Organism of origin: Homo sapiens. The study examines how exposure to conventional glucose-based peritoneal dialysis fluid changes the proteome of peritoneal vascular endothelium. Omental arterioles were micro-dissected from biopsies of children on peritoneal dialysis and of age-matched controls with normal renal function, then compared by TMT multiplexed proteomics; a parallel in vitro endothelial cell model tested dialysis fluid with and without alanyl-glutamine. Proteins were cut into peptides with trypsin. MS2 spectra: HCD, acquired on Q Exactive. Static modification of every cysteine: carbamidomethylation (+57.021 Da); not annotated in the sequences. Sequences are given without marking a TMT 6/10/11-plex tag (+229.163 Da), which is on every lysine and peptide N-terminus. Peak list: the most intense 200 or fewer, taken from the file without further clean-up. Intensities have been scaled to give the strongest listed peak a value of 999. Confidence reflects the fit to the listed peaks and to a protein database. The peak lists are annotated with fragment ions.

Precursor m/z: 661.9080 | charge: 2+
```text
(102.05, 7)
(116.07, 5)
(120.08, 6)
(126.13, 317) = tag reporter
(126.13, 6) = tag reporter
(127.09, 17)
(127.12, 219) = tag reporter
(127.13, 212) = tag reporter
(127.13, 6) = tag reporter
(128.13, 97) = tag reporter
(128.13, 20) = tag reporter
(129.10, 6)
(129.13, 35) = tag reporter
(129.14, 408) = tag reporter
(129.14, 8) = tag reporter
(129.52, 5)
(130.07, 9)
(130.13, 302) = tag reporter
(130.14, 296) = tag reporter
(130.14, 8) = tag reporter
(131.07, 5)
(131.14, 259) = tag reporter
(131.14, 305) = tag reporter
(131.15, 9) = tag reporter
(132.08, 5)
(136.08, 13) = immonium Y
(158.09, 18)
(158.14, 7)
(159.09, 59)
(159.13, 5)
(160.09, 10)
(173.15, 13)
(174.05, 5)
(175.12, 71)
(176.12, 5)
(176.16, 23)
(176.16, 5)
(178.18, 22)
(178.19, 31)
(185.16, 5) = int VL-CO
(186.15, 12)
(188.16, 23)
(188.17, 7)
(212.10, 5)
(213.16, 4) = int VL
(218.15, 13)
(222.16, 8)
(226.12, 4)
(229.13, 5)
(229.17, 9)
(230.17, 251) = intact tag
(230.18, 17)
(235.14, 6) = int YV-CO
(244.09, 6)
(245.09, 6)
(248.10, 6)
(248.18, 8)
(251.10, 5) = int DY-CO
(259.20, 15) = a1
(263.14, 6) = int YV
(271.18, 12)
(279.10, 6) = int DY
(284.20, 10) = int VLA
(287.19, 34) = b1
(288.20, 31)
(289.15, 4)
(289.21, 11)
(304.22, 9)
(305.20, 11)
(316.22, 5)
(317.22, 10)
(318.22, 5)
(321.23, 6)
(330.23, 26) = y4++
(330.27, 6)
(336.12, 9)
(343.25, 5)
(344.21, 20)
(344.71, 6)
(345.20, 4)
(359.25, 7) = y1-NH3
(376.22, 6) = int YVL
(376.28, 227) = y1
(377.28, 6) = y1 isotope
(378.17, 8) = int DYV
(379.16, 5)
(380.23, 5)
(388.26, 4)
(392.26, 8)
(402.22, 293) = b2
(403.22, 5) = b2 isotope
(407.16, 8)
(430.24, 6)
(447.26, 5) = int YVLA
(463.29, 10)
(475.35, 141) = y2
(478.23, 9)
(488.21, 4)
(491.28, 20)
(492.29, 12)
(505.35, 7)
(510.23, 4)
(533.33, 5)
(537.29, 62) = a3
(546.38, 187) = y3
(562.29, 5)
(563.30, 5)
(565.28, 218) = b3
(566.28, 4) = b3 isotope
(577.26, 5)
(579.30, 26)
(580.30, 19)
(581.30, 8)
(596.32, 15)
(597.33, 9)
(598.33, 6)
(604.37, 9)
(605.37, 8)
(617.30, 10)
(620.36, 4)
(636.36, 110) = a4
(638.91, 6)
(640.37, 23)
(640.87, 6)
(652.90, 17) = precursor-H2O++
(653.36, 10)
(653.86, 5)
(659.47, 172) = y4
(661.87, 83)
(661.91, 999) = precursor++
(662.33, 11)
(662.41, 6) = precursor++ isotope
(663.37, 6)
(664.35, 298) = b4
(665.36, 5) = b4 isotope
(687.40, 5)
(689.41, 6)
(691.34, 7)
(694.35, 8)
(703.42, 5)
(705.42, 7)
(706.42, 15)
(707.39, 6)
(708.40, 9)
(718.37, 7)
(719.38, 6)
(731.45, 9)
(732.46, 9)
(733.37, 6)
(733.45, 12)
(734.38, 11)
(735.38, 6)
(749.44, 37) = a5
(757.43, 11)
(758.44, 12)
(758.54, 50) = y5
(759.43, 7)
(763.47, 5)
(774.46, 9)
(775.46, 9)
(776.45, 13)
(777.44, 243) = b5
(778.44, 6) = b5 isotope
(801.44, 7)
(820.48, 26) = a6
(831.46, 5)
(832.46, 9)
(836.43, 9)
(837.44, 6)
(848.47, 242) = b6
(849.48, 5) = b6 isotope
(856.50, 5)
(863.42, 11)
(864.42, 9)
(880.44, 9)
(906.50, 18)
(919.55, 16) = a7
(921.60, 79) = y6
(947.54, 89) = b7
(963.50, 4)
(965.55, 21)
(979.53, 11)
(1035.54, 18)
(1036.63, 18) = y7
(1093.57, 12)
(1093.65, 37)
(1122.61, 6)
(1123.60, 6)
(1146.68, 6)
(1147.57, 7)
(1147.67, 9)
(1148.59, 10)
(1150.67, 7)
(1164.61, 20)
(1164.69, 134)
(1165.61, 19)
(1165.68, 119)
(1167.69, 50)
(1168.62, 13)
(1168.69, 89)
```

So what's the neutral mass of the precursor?
1321.801 Da, i.e. (m/z − 1.00728) × 2.

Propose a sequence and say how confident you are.
GDYVLAVK
Match confidence: 99%

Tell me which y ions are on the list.
y1, y2, y3, y4, y5, y6 and y7.